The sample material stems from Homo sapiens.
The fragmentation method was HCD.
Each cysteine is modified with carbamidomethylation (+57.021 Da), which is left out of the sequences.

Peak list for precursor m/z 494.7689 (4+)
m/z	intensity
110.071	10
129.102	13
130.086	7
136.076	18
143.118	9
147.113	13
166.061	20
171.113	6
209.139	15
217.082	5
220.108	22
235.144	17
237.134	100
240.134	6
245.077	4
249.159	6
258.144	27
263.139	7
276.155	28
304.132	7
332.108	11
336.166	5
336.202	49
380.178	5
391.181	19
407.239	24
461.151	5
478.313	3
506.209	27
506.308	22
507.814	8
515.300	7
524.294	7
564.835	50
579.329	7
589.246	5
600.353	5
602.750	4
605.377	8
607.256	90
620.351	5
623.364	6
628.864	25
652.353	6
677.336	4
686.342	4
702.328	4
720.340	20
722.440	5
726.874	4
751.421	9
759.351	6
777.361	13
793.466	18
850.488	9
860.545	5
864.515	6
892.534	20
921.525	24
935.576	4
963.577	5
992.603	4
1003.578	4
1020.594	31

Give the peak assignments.
147.113	y1 +K
276.155	y2 +E
391.181	y3 +D
506.209	y4 +D
607.256	y5 +T
304.132	y5++
720.340	y6 +L
777.361	y7 +G
686.342	y13++
237.134	b2 +VH
336.202	b3 +V
407.239	b4 +A
506.308	b5 +V
605.377	b6 +V
860.545	b8 +VR
507.814	b10++ +PG
564.835	b11++ +N
600.353	b12++ +A
628.864	b13++ +G
129.102	y1-H2O
130.086	y1-NH3
258.144	y2-H2O
589.246	y5-H2O
702.328	y6-H2O
759.351	y7-H2O
380.178	y7-H2O++
677.336	y13-H2O++
726.874	y14-H2O++
620.351	b13-NH3++
209.139	a2
478.313	a5
143.118	VA-CO internal
171.113	VA internal
217.082	TD internal
245.077	DE internal
332.108	TDD internal
461.151	TDDE internal
110.071	imm. H

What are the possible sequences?
1. VHVAVVVRPGNAGLTDDEK 99%

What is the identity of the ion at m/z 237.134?
m/z 237.134 is assigned as b2, that is, the first 2 residues (VH), charge 1+.